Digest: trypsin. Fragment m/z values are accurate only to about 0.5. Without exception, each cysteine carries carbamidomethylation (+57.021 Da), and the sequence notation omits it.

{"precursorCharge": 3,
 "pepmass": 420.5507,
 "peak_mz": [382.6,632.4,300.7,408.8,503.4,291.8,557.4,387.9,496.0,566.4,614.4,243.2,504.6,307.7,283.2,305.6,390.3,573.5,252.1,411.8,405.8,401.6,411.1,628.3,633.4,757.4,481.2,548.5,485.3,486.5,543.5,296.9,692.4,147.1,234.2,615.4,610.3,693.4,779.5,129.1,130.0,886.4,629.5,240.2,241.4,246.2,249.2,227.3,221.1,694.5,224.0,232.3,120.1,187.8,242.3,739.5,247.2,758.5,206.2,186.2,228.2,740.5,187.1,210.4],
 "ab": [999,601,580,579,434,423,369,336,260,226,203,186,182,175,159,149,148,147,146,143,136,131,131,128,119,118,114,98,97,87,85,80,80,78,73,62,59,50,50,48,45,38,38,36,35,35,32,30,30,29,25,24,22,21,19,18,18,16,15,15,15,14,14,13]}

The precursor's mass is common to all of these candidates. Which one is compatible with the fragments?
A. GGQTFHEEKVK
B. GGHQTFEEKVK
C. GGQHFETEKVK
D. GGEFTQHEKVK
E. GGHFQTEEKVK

B; GGHQTFEEKVK. Matched ions (b and y): 12 for A, 16 for B, 10 for C, 9 for D and 12 for E.

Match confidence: near certain, 99%
Fragment ions:
* 120.1 = imm. F
* 129.1 = y1-H2O
* 147.1 = y1
* 187.8 = y3 2+
* 224.0 = a3
* 232.3 = b5-H2O 2+
* 234.2 = b3-H2O
* 246.2 = y2
* 252.1 = b3
* 305.6 = b6-H2O 2+
* 307.7 = y5-H2O 2+
* 382.6 = y9 3+
* 390.3 = y6 2+
* 401.6 = y10 3+
* 481.2 = b5
* 485.3 = y4-H2O
* 496.0 = y8-H2O 2+
* 503.4 = y4
* 504.6 = y8 2+
* 548.5 = b10-H2O 2+
* 557.4 = b10 2+
* 573.5 = y9 2+
* 610.3 = b6-H2O
* 628.3 = b6
* 632.4 = y5
* 633.4 = y5 iso1
* 757.4 = b7
* 758.5 = b7 iso1
* 779.5 = y6
* 886.4 = b8